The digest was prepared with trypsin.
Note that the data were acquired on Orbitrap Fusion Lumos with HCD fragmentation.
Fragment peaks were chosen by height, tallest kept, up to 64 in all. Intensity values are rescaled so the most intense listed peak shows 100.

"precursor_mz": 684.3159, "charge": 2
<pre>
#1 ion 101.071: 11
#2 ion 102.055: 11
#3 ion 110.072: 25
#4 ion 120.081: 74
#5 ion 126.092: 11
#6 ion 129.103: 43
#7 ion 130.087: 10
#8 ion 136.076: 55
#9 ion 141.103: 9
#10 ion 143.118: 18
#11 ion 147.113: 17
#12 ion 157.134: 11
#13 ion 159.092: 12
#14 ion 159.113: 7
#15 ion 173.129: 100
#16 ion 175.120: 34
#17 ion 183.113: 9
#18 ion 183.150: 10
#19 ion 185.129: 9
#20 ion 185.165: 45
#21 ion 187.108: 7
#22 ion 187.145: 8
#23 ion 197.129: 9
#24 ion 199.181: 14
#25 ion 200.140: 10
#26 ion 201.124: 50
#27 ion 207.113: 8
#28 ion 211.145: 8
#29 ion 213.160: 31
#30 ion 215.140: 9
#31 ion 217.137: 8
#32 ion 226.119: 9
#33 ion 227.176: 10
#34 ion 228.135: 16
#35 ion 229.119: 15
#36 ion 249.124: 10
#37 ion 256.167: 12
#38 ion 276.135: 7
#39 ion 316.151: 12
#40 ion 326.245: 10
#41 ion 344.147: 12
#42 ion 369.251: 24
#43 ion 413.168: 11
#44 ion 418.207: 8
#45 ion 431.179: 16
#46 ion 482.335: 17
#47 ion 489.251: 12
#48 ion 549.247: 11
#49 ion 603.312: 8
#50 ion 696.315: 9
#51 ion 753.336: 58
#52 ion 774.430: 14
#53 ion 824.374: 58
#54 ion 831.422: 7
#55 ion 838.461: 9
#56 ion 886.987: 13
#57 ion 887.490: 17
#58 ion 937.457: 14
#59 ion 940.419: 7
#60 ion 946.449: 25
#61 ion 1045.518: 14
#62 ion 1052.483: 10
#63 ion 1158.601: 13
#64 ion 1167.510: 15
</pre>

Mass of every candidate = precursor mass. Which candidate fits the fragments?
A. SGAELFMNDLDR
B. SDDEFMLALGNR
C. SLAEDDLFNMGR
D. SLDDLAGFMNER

Which one? D, SLDDLAGFMNER.

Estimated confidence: 0.99
Peak identities: 102.055: imm. E, 120.081: imm. F, 157.134: int(LA-CO), 173.129: a2, 175.120: y1, 183.113: b2-H2O, 185.129: int(LA), 201.124: b2, 229.119: int(LD), 276.135: int(AGF), 316.151: b3, 344.147: int(LDD), 413.168: b4-H2O, 418.207: y3, 431.179: b4, 549.247: y4, 696.315: y5, 753.336: y6, 824.374: y7, 937.457: y8, 1052.483: y9, 1167.510: y10